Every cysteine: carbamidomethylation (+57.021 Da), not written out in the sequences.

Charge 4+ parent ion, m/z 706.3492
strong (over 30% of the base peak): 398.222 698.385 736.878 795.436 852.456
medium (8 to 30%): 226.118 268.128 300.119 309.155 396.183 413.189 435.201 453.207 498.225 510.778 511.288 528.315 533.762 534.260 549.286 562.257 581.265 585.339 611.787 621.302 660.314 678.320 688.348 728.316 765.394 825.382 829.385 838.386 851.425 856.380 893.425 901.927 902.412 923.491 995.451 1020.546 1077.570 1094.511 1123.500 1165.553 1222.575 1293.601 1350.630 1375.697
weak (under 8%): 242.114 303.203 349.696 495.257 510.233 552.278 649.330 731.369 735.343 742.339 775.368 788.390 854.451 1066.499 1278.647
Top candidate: GAP[Oxidation]GEKGEGGPP[Oxidation]GVAGPPGGSGPAGPP[Oxidation]GPQGVK (likely)
Measured neutral mass: 2821.368 Da
Fragment ions:
ion	m/z
y_8	795.436
y_9	852.456
y_7	698.385
y_8(2+)	398.222
y_17(2+)	736.878
b_10	856.380
b_14	1222.575
y_11	1020.546
y_16	1375.697
y_11(2+)	510.778
b_16	1350.630
y_10	923.491
internal PQ	226.118
y_6	585.339
y_16(2+)	688.348
b_14(2+)	611.787
internal P[Oxidation]GPQG	453.207
b_13	1123.500
y_18(2+)	765.394
b_15	1293.601
y_12	1077.570
internal P[Oxidation]GE	300.119
internal GPPG	309.155
y_5	528.315
b_22(2+)	901.927
b_13(2+)	562.257
internal GPP[Oxidation]	268.128
y_5-NH3	511.288
y_15	1278.647
y_3	303.203
internal P[Oxidation]GPQGV	552.278
y_7(2+)	349.696
b_8	742.339
internal PP[Oxidation]GVAG	495.257
b_3	242.114

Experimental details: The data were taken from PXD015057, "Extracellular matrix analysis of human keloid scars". Organism(s): Homo sapiens. Recorded for this sample: material: dermis (de-epithelialized skin); extract: 4 M guanidine hydrochloride (integral ECM fraction). The digestion used trypsin. Data were collected on Q Exactive.